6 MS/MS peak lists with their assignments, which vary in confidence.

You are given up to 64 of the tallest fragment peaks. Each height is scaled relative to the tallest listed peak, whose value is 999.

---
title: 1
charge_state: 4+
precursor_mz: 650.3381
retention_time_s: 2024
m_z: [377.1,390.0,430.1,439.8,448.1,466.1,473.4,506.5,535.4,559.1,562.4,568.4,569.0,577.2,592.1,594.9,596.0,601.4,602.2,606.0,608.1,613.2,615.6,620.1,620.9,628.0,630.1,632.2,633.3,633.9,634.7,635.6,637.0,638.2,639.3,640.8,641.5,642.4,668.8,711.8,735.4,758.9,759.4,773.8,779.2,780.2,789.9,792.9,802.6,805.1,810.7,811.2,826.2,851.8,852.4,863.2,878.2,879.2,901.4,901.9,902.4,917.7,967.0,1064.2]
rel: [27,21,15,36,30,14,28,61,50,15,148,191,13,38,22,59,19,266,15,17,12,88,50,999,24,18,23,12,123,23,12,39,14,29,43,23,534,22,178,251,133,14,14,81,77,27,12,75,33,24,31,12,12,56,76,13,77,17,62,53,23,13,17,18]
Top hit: TIDRLAGKPTHINVSVVMAEADGTC
Est. probability: 99%
Calculated monoisotopic mass: 2597.2942 Da
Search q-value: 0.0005
Specificity: one end was not made by the enzyme
Peak annotations: {"377.1": "y4-H2O+", "448.1": "y5-H2O+", "562.4": "b16-H2O+++", "568.4": "b16+++", "577.2": "y6-H2O+", "601.4": "b17+++", "668.8": "b19+++", "711.8": "b20+++", "735.4": "b21+++", "773.8": "y15++ or b22+++", "802.6": "b15++"}

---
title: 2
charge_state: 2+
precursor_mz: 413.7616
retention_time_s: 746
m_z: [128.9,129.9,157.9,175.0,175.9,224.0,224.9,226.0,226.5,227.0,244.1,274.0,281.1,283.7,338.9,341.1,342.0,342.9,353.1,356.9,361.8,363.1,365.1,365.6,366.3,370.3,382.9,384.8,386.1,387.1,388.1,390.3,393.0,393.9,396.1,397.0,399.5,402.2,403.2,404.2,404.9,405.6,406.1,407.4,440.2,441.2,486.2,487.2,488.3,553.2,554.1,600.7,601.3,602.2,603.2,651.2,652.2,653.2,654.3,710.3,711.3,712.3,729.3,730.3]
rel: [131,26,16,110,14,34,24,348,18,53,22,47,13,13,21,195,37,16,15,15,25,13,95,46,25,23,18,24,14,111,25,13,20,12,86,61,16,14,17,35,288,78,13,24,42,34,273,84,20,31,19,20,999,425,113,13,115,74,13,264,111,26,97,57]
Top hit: PKDVLVR
Est. probability: 99%
Calculated monoisotopic mass: 825.5072 Da
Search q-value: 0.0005
Specificity: one end was not made by the enzyme
Peak annotations: {"175.0": "y1+", "226.0": "b2+", "274.0": "y2+", "341.1": "b3+", "365.1": "y6++", "387.1": "y3+", "388.1": "y3+ iso1", "404.9": "p-H2O++", "440.2": "b4+", "486.2": "y4+", "487.2": "y4+ iso1", "553.2": "b5+", "601.3": "y5+", "602.2": "y5+ iso1", "652.2": "b6+", "729.3": "y6+", "730.3": "y6+ iso1"}

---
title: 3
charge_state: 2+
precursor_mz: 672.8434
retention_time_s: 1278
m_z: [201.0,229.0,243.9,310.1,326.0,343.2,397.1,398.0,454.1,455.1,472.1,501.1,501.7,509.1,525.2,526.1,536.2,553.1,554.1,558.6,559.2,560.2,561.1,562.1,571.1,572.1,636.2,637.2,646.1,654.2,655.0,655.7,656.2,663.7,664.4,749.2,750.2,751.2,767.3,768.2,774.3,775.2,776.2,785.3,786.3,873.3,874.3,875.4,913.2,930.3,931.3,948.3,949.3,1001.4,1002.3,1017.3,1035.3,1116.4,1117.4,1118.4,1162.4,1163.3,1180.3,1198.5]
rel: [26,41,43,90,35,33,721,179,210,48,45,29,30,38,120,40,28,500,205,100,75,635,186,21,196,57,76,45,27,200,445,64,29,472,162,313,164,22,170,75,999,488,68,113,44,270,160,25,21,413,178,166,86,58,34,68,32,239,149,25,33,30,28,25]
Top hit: EVDQVTLYSYK
Est. probability: 99%
Calculated monoisotopic mass: 1343.6609 Da
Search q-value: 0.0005
Specificity: one end was not made by the enzyme
Peak annotations: {"201.0": "a2+", "229.0": "b2+", "310.1": "y2+", "326.0": "b3-H2O+", "397.1": "y3+", "398.0": "y3+ iso1", "454.1": "b4-H2O+", "472.1": "b4+", "501.1": "y8++", "553.1": "b5-H2O+", "558.6": "y9++", "560.2": "y4+", "561.1": "y4+ iso1", "571.1": "b5+", "572.1": "b5+ iso1", "654.2": "b6-H2O+", "663.7": "p-H2O++", "767.3": "b7-H2O+", "774.3": "y6+", "775.2": "y6+ iso1", "785.3": "b7+", "786.3": "b7+ iso1", "873.3": "y7+", "874.3": "y7+ iso1", "930.3": "b8-H2O+", "948.3": "b8+", "949.3": "b8+ iso1", "1001.4": "y8+", "1002.3": "y8+ iso1", "1017.3": "b9-H2O+", "1035.3": "b9+", "1116.4": "y9+", "1117.4": "y9+ iso1"}

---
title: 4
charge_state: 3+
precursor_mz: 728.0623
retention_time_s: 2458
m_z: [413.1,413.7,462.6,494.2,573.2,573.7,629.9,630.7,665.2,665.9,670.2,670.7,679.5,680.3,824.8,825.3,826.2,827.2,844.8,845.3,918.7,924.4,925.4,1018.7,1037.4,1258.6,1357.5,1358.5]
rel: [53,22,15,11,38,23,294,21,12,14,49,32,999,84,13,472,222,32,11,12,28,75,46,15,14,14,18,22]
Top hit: KAFHTFCVVLLVFGSVSEAK
Est. probability: 80%
Other candidates: other (20%)
Peak annotations: {"413.1": "y8++", "573.7": "b10++", "629.9": "b11++", "825.3": "b15++"}

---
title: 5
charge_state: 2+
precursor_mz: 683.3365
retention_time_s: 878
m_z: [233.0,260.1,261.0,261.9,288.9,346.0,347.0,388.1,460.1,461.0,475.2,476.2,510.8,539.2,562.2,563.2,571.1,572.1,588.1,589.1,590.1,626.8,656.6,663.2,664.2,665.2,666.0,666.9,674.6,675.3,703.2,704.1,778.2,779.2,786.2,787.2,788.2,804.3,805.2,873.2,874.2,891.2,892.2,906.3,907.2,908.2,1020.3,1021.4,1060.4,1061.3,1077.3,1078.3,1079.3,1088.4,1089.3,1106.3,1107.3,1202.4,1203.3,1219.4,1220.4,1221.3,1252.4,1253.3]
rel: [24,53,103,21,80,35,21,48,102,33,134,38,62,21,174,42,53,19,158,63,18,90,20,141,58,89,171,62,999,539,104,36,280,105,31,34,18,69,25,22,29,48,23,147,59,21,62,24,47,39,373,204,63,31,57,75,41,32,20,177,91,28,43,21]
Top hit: TGTVDNNTSTDLK
Est. probability: 98%
Calculated monoisotopic mass: 1364.6420 Da
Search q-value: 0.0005
Peak annotations: {"563.2": "y5+", "571.1": "b6-NH3+", "572.1": "b6-NH3+ iso1", "588.1": "b6+", "589.1": "b6+ iso1", "674.6": "p-H2O++", "675.3": "p-NH3++", "778.2": "y7+", "779.2": "y7+ iso1", "786.2": "b8-NH3+", "873.2": "b9-NH3+", "874.2": "y8-H2O+", "1202.4": "b12-NH3+", "1203.3": "b12-NH3+ iso1", "1219.4": "b12+", "1220.4": "b12+ iso1"}

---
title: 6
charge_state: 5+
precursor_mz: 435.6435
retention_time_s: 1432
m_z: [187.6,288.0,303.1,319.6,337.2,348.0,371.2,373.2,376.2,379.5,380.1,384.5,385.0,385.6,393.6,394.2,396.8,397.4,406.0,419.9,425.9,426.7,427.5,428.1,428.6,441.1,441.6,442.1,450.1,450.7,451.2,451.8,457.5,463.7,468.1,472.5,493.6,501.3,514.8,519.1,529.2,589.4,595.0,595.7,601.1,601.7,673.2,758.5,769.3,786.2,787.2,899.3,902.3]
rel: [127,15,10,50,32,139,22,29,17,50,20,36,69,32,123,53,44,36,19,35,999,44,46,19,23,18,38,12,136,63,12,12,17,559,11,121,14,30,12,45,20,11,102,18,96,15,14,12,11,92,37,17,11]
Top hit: PEFVLSLLEKMQTQEILR
Est. probability: 60%
Other candidates: other (40%)
Peak annotations: {"187.6": "b3++", "425.9": "y10+++", "463.7": "y11+++", "601.1": "y15+++", "786.2": "y13-H2O++ or b7+"}

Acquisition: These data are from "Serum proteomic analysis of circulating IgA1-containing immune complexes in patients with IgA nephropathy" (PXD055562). Taxon: Homo sapiens. Protein cleavage by trypsin. The mass spectrometer used for acquisition was LTQ Orbitrap Velos. Fragment masses are of low resolution, good to about 0.5 m/z.